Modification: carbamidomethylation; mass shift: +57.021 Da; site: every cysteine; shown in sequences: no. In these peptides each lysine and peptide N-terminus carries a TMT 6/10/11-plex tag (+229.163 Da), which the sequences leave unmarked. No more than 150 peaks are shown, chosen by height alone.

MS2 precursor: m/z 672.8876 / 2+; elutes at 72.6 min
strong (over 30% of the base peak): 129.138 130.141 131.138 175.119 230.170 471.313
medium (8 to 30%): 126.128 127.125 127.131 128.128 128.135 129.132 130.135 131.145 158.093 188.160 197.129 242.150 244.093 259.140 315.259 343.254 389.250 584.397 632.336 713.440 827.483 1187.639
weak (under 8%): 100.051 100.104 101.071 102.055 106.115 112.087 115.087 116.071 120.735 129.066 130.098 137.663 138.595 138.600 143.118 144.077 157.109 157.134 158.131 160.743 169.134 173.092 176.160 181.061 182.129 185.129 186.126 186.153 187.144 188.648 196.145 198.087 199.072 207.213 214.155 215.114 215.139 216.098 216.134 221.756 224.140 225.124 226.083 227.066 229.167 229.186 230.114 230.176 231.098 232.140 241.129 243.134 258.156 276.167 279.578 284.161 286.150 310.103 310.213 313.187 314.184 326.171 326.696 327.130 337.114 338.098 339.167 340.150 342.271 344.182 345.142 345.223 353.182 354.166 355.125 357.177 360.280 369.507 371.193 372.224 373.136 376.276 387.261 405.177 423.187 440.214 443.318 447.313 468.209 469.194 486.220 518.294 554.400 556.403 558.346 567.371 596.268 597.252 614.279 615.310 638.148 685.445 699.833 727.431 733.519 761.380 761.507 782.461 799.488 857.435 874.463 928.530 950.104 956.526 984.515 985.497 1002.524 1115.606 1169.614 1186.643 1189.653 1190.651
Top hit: LQLENEITR [firm, 99%]
Chemical formula: C55[13C]4H102N15[15N]O19 | Calculated mass: 1343.7612 Da | Precursor error: -0.4 ppm | Intensity explained: 71% | Source protein: Guanylate kinase-associated protein mars (mars, Q7K3L1) | Location: 578-586 | Protein's organism: Drosophila melanogaster | Observed mass: 1343.761 Da | Order not shown by the fragments: none
Assigned peaks: 130.141 is reporter ion, 230.170 is cleaved tag, 131.138 is reporter ion, 175.119 is y1, 471.313 is b2, 129.138 is reporter ion, 130.135 is reporter ion, 129.132 is reporter ion, 128.128 is reporter ion, 315.259 is a1, 343.254 is b1, 131.145 is reporter ion, 713.440 is b4, 127.125 is reporter ion, 127.131 is reporter ion, 827.483 is b5, 126.128 is reporter ion, 584.397 is b3, 259.140 is y2-NH3, 158.093 is y1-NH3, 632.336 is y5, 128.135 is reporter ion, 389.250 is y3, 956.526 is b6, 102.055 is imm(E), 928.530 is a6, 101.071 is imm(Q), 357.177 is int LEN, 276.167 is y2, 326.171 is int EIT-H2O, 874.463 is y7, 112.087 is imm(R-NH3), 443.318 is a2, 486.220 is int LENE, 685.445 is a4, 1002.524 is y8, 615.310 is y5-NH3, 556.403 is a3, 355.125 is int ENE-H2O, 373.136 is int ENE, 518.294 is y4, 799.488 is a5, 371.193 is int QLE, 353.182 is int QLE-H2O, 985.497 is y8-NH3, 372.224 is y3-NH3, 344.182 is int EIT, 567.371 is b3-NH3, 984.515 is y8-H2O, 761.380 is y6, 857.435 is y7-NH3, 157.109 is y1-H2O, 339.167 is int LEN-H2O, 258.156 is y2-H2O

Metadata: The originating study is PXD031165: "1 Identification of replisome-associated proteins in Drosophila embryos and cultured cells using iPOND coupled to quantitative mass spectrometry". The sample was obtained from Drosophila melanogaster. Sample conditions: material: whole embryos; time: 3-5 h after egg laying (post-MZT); extract: iPOND streptavidin pull-down of EdU-labelled nascent chromatin; multiplexed conditions: EdU pulse and thymidine chase replicates. Protein digestion was performed with trypsin. Fragmentation technique: HCD.